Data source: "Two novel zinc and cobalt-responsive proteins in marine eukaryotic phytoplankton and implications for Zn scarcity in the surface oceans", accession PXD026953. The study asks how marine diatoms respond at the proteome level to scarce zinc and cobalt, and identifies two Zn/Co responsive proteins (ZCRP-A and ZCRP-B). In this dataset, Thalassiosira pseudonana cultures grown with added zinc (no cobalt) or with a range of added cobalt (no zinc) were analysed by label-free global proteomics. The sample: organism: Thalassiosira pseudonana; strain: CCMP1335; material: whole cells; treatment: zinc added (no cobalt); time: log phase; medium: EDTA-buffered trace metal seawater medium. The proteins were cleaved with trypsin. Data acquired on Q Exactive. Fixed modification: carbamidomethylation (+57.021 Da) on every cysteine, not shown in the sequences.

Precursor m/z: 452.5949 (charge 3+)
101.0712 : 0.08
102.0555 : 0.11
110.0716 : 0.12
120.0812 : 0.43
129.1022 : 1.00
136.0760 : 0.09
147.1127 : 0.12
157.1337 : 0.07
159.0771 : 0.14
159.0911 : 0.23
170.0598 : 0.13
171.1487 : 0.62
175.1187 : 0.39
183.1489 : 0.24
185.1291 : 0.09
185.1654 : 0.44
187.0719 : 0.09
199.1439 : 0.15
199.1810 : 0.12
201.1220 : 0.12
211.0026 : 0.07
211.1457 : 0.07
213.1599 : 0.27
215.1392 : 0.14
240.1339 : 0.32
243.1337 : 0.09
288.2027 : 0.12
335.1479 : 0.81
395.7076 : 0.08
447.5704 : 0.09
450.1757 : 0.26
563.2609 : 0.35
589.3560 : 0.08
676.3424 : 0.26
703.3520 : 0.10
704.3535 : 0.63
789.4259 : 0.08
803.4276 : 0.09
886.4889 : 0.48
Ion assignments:
| m/z | ion |
|---|---|
| 175.1187 | y1 +R |
| 335.1479 | y2 +C |
| 450.1757 | y3 +D |
| 563.2609 | y4 +I |
| 676.3424 | y5 +L |
| 789.4259 | y6 +I |
| 886.4889 | y7 +P |
| 213.1599 | b2 +VL |
| 185.1654 | a2 |
| 102.0555 | Imm-E |
Peptide: VLEKPILIDCR - 0.99
Precursor mass error: -1.0 ppm | Intensity explained: 38% | Source protein: RL13A, ribosomal protein 13A 60S large ribosomal subunit (RL13A, B8C0R3) | Location: 2-12 | Precursor neutral mass: 1354.763 Da | Residues whose order the peaks leave open: V1-L2, E3-K4